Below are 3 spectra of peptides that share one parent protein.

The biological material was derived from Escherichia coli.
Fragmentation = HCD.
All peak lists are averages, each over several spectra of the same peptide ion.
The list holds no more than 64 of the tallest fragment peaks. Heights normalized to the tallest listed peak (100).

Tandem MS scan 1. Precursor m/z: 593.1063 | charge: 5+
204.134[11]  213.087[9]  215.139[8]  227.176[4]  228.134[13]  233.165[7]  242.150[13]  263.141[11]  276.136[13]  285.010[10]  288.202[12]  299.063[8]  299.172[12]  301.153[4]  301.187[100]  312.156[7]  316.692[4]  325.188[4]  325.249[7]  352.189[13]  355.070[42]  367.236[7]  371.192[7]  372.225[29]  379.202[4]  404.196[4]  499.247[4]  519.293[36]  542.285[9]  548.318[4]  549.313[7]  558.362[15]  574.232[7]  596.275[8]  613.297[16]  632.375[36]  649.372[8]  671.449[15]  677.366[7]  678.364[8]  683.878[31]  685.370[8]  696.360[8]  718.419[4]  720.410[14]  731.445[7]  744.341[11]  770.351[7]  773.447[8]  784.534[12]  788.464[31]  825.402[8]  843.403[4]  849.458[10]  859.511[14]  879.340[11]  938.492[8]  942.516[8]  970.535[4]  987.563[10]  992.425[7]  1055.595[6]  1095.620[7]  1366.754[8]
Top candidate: AVAEGANMPTTIEATELFQQAGVLFAPGK (0.99)
Peaks accounted for:
mz,ion
204.134,y2
301.187,y3
372.225,y4
519.293,y5
632.375,y6
316.692,y6^2
731.445,y7
788.464,y8
859.511,y9
987.563,y10
242.150,b3
371.192,b4
499.247,b6
613.297,b7
744.341,b8
970.535,y10-NH3
596.275,b7-NH3
215.139,int. TI
228.134,int. AGV
276.136,int. FQ
404.196,int. FQQ
542.285,int. PTTIE

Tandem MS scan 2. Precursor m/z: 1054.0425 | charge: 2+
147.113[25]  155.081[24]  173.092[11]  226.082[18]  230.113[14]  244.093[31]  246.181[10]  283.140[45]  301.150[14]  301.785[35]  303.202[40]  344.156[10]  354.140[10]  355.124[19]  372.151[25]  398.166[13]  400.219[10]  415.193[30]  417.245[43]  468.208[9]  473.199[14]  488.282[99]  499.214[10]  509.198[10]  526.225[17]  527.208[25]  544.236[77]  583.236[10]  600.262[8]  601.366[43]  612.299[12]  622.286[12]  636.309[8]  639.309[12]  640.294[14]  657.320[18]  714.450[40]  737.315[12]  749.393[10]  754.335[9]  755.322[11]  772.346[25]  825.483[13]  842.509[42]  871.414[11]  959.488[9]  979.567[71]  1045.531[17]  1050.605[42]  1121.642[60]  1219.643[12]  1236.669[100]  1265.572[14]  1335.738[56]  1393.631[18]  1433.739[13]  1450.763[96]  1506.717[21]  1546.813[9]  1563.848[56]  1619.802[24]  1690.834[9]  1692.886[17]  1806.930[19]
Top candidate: ATQNELDVDAAHQLIANGVK (0.99)
Peaks accounted for:
mz,ion
147.113,y1
246.181,y2
303.202,y3
417.245,y4
488.282,y5
601.366,y6
714.450,y7
842.509,y8
979.567,y9
1050.605,y10
1121.642,y11
1236.669,y12
1335.738,y13
1450.763,y14
1563.848,y15
1692.886,y16
1806.930,y17
173.092,b2
301.150,b3
415.193,b4
544.236,b5
657.320,b6
772.346,b7
871.414,b8
1265.572,b12
1393.631,b13
1506.717,b14
1619.802,b15
1690.834,b16
400.219,y4-NH3
825.483,y8-NH3
1219.643,y12-NH3
1433.739,y14-NH3
1546.813,y15-NH3
959.488,y18-NH3^2
155.081,b2-H2O
283.140,b3-H2O
398.166,b4-NH3
526.225,b5-H2O
527.208,b5-NH3
639.309,b6-H2O
640.294,b6-NH3
754.335,b7-H2O
755.322,b7-NH3
1045.531,parent-NH3^2
226.082,int. NE-H2O
230.113,int. TQ
244.093,int. NE
344.156,int. TQN
354.140,int. QNE-H2O
372.151,int. QNE
473.199,int. TQNE

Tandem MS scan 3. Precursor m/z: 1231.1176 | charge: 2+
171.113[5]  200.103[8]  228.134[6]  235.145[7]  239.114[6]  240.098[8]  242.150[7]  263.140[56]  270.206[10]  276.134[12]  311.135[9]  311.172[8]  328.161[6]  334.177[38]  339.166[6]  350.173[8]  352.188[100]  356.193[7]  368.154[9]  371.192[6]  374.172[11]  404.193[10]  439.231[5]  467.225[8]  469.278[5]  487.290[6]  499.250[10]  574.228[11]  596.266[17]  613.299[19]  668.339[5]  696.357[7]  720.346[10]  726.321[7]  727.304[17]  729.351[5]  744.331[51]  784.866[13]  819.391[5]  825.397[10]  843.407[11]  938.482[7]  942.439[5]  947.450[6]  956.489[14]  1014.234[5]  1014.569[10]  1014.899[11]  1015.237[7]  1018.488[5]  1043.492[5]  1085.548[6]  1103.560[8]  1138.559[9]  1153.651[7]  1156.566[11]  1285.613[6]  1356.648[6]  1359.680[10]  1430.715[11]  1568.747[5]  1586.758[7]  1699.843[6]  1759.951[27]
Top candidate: AVAEGANMPTTIEATELFQQAGVL (0.99)
Peaks accounted for:
mz,ion
487.290,y5
171.113,b2
242.150,b3
371.192,b4
499.250,b6
613.299,b7
744.331,b8
942.439,b10
1043.492,b11
1156.566,b12
1285.613,b13
1356.648,b14
1586.758,b16
1699.843,b17
596.266,b7-NH3
726.321,b8-H2O
727.304,b8-NH3
1138.559,b12-H2O
1568.747,b16-H2O
228.134,int. AGV
328.161,int. QQA
356.193,int. QAGV
404.193,int. FQQ

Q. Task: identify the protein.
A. NADP-specific glutamate dehydrogenase (gdhA, P00370).

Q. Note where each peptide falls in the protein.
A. ATQNELDVDAAHQLIANGVK (322-341), AVAEGANMPTTIEATELFQQAGVL (342-365), AVAEGANMPTTIEATELFQQAGVLFAPGK (342-370).

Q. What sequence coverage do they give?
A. They cover 11% of the protein, 49 of its 447 residues.